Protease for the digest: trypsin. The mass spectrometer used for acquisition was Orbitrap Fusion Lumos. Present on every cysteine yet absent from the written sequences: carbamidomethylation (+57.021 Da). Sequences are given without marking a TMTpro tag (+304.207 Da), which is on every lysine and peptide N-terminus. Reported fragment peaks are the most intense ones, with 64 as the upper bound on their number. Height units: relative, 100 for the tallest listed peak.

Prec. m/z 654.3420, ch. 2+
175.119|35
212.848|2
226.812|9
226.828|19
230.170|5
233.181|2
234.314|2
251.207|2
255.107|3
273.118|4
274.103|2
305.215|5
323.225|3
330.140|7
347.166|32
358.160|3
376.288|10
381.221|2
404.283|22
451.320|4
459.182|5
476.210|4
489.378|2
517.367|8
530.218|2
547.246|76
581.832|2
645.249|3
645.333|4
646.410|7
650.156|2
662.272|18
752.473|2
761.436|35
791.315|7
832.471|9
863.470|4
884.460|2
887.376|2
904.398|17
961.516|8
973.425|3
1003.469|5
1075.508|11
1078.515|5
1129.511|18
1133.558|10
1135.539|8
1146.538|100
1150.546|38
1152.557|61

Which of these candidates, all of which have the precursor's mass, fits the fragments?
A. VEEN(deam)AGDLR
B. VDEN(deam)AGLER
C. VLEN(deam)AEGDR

Option C, VLEN(deam)AEGDR. How many b and y ions does each candidate match? 4 for A, 4 for B and 14 for C.

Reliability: 0.99
Peak identities:
175.12 → y1
347.17 → y3
476.21 → y4
547.25 → y5
662.27 → y6
791.32 → y7
904.40 → y8
404.28 → b1
517.37 → b2
646.41 → b3
761.44 → b4
832.47 → b5
961.52 → b6
1133.56 → b8
273.12 → y2-NH3
330.14 → y3-NH3
459.18 → y4-NH3
530.22 → y5-NH3
645.25 → y6-NH3
887.38 → y8-NH3
376.29 → a1
645.33 → parent-H2O++
358.16 → internal-LEN(deam)
305.22 → cleaved tag